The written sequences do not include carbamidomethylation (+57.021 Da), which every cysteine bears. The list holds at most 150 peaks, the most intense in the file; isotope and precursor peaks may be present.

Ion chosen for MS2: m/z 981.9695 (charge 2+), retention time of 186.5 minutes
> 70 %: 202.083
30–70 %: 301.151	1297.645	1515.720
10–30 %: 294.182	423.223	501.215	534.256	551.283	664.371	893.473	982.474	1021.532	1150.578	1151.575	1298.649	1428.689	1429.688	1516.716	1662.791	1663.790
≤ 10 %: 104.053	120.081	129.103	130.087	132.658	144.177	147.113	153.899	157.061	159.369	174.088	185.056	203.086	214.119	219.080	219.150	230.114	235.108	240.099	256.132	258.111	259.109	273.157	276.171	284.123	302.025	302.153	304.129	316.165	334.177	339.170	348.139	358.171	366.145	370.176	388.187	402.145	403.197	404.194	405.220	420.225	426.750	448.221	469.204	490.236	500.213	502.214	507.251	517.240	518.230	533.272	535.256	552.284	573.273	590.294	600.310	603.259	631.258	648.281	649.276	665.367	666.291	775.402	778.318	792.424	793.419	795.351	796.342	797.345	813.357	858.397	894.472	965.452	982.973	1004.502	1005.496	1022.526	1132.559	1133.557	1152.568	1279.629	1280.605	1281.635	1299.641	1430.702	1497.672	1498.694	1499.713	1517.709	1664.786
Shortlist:
#1 SNVFSMFEQTQIQEFK	99%
Share of listed intensity explained: 81% | Bonds covered: 14 of 15 | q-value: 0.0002 | Residues the ladder does not order: S1-N2
Fragment annotation:
m/z 202.083: b2
m/z 301.151: b3
m/z 1297.645: y10
m/z 1515.720: y12
m/z 1150.578: y9
m/z 1298.649: y10 isotope
m/z 551.283: y4
m/z 1516.716: y12 isotope
m/z 893.473: y7
m/z 664.371: y5
m/z 1428.689: y11
m/z 294.182: y2
m/z 1151.575: y9 isotope
m/z 1429.688: y11 isotope
m/z 1021.532: y8
m/z 1662.791: y13
m/z 1663.790: y13 isotope
m/z 423.223: y3
m/z 534.256: y4-NH3
m/z 894.472: y7 isotope
m/z 273.157: a3
m/z 120.081: F immonium
m/z 1004.502: y8-NH3
m/z 792.424: y6
m/z 147.113: y1
m/z 648.281: b6-H2O
m/z 448.221: b4
m/z 302.153: b3 isotope
m/z 1517.709: y12 2nd isotope
m/z 533.272: y4-H2O
m/z 129.103: y1-H2O
m/z 203.086: b2 isotope
m/z 1132.559: y9-H2O
m/z 666.291: b6
m/z 1498.694: y12-NH3
m/z 130.087: y1-NH3
m/z 185.056: b2-NH3
m/z 517.240: b5-H2O
m/z 1133.557: y9-H2O isotope
m/z 1299.641: y10 2nd isotope
m/z 104.053: M immonium
m/z 796.342: b7-NH3
m/z 1280.605: y10-NH3
m/z 420.225: a4
m/z 518.230: b5-NH3
m/z 1430.702: y11 2nd isotope
m/z 1664.786: y13 2nd isotope
m/z 775.402: y6-NH3
m/z 552.284: y4 isotope
m/z 235.108: FS internal
m/z 334.177: VFS internal
m/z 813.357: b7
m/z 258.111: EQ internal
m/z 214.119: NV internal
m/z 1279.629: y10-H2O
m/z 174.088: a2
m/z 795.351: b7-H2O
m/z 284.123: b3-NH3
m/z 316.165: VFS-H2O internal
m/z 240.099: EQ-H2O internal
m/z 797.345: b7-NH3 isotope
m/z 219.080: SM internal
m/z 230.114: QT internal
m/z 358.171: QTQ internal
m/z 276.171: y2-H2O

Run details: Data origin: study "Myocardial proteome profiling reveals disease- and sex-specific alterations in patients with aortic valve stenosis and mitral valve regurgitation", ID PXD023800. Species sampled: Homo sapiens. enzyme=trypsin. Fragmentation technique: HCD.